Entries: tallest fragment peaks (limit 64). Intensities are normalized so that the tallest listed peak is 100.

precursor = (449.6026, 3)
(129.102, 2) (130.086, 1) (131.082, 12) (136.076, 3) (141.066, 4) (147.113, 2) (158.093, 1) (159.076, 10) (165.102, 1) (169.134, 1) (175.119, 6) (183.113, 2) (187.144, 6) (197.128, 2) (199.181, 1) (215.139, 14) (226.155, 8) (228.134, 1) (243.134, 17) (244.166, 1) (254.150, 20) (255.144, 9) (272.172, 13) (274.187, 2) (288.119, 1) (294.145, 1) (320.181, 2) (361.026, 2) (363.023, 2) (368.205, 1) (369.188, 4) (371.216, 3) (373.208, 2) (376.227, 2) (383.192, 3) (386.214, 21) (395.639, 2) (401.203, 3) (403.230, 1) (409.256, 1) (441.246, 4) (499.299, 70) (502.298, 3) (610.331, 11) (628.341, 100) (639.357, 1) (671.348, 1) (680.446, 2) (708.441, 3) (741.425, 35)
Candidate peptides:
  LLREPVHVEVR: 90%
Modifications: none
Molecular formula: C60H103N19O16
Mass error: +2.2 ppm
Explained intensity: 5%
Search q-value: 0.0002
Source protein: Zona pellucida sperm-binding protein 1 (ZP1, P60852)
Position in protein: 431-441
Protein's organism: Homo sapiens
Observed mass: 1345.786 Da
Order not fixed by the main ion series: L1-V6
Labelled peaks: 158.093 y1-NH3, 175.119 y1, 199.181 a2, 274.187 y2, 320.181 y5 2+, 403.230 y3, 502.298 y4, 639.357 y5, 680.446 a6, 708.441 b6
Probably mixed in: GTIEINPR [z=2] - 159.076 b2, 272.172 y2, 386.214 y3, 401.203 b4, 499.299 y4, 628.341 y5, 741.425 y6

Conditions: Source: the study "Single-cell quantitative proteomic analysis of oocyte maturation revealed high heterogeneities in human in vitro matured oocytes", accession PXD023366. Sample source (organism): Homo sapiens. Experimental condition: material: oocyte (single cell); time: germinal vesicle stage; treatment: none (immature). Protease used: trypsin. MS/MS on Q Exactive HF, fragmentation by HCD.